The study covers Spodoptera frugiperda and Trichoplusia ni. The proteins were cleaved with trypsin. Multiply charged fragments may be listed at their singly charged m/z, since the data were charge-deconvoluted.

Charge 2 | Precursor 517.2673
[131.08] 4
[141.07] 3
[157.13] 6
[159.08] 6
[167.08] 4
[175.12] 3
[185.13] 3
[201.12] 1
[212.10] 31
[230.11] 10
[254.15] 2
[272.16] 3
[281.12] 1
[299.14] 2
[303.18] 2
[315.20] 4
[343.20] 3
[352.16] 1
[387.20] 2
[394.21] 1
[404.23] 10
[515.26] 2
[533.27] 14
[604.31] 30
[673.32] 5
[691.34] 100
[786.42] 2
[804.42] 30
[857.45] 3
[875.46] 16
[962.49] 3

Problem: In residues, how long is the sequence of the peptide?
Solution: Peptide length = 11 residues.

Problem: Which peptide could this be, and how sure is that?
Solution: ASALSAETGAR (99%)

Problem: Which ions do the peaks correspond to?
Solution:
175.12  y1
303.18  y3
404.23  y4
533.27  y5
604.31  y6
691.34  y7
804.42  y8
875.46  y9
962.49  y10
159.08  b2
230.11  b3
343.20  b4
387.20  y4-NH3
515.26  y5-H2O
673.32  y7-H2O
786.42  y8-H2O
857.45  y9-H2O
141.07  b2-H2O
212.10  b3-H2O
131.08  a2
315.20  a4
157.13  internal AL-CO
185.13  internal AL
201.12  internal LS
254.15  internal SAL-H2O
272.16  internal SAL

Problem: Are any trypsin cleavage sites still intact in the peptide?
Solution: No missed cleavages.